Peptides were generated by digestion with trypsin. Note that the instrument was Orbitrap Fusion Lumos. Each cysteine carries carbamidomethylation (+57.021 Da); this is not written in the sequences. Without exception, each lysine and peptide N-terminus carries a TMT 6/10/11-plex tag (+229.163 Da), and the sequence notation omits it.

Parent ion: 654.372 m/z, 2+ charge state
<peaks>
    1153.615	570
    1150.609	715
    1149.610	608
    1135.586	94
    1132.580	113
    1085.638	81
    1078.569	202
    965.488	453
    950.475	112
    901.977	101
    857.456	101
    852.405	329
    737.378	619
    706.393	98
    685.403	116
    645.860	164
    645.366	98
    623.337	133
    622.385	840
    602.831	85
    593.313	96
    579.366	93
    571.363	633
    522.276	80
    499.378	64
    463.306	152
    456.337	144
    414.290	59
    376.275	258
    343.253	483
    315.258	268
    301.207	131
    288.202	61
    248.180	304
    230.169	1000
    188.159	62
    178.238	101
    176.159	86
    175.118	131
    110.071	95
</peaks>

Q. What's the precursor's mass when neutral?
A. A neutral mass of 1306.729 Da follows from (m/z − 1.00728) × 2.

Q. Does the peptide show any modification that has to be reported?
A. Negative.

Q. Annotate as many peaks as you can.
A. 376.275 -> y_1, 463.306 -> y_2, 623.337 -> y_3, 737.378 -> y_4, 852.405 -> y_5, 965.488 -> y_6, 343.253 -> b_1, 456.337 -> b_2, 571.363 -> b_3, 685.403 -> b_4, 315.258 -> a_1, 645.366 -> parent-H2O++, 645.860 -> parent-NH3++, 230.169 -> cleaved tag

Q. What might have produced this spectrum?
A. LLDNCSK (prob. 99%)

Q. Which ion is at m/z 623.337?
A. Ion: y_3. m/z: 623.337. Corresponds to the last 3 residues (CSK), charge 1+.

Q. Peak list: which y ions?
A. y1, y2, y3, y4, y5 and y6.

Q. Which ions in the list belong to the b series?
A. b1, b2, b3 and b4.